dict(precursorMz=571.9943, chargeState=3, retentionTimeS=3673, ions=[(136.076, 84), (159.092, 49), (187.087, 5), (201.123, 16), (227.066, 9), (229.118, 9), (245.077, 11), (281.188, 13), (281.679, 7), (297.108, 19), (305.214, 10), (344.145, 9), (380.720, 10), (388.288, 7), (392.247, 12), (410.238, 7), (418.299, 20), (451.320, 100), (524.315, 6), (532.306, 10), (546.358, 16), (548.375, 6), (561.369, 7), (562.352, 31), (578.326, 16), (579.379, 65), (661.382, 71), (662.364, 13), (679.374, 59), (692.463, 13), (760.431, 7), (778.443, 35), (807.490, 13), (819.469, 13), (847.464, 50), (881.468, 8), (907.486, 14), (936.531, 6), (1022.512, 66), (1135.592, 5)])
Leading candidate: [TMTpro]-SWTVEDLQK[TMTpro]
Estimated probability: 99%
Not ruled out: none found
Molecular formula: C65[13C]14H126N14[15N]4O23
Theoretical neutral mass: 1712.9594 Da
Error: +1.0 ppm
Source protein: Serine/threonine-protein kinase 4 (Stk4, Q9JI11)
Location: 438-446
Taxon: Mus musculus
Residues the ladder does not order: none
Assignments: y1 (451.320); b6 (1022.512); y2 (579.379); b3 (679.374); immonium W (159.092); b4 (778.443); y2-17 (562.352); b2 (578.326); TV internal (201.123); b5 (907.486); y3 (692.463); y4 (807.490); b1 (392.247); ED internal (245.077); whole tag (305.214); VE internal (229.118); ED-18 internal (227.066); VED internal (344.145); y2-18 (561.369); b4-18 (760.431); y2-17^2 (281.679); y5 (936.531); b7 (1135.592)

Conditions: The specimen is from Mus musculus. Sample details: extract: streptavidin-enriched biotinylated proteins; fraction: fraction 6. Protease for the digest: trypsin. Precursor fragmentation: HCD.